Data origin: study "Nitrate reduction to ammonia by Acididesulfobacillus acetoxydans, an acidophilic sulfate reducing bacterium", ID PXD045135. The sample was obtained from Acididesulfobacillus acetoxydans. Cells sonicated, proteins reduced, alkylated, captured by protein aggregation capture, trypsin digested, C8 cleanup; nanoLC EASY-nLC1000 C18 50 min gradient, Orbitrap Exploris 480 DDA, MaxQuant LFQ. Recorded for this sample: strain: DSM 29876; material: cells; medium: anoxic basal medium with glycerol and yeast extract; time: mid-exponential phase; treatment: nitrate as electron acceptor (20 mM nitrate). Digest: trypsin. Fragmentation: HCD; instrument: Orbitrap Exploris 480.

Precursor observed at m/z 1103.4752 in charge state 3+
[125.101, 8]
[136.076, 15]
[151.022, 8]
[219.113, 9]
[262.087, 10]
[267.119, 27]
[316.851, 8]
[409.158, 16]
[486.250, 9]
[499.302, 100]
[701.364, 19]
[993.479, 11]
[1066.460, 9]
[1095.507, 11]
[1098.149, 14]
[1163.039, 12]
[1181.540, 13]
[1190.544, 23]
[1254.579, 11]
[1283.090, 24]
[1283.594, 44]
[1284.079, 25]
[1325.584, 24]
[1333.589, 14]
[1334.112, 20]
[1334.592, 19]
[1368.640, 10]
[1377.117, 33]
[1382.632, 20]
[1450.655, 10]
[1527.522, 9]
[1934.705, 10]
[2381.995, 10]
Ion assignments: 499.302 (y4); 701.364 (y6 +SD); 993.479 (y8 +YE); 1181.540 (y10 +TS); 1325.584 (y12 +SG); 1382.632 (y13 +G); 1190.544 (y22 2+); 1254.579 (y23 2+ +Q); 1283.090 (y24 2+ +G); 1333.589 (y25 2+ +T); 1377.117 (y26 2+ +S); 1450.655 (y27 2+ +M[Oxidation]); 409.158 (b3 +YMN); 1095.507 (y20-H2O 2+); 267.119 (a2); 262.087 (internal NM[Oxidation]); 136.076 (immonium Y); 1283.594 (y24 2+ isotope)
Sequences that fit: {"YMNM[Oxidation]STGQGDSRGPWNQGSGTSYESDPNLR": "probable"}
Monoisotopic mass: 3307.3895 Da
Matched intensity: 70%
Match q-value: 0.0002
Measured neutral mass: 3307.404 Da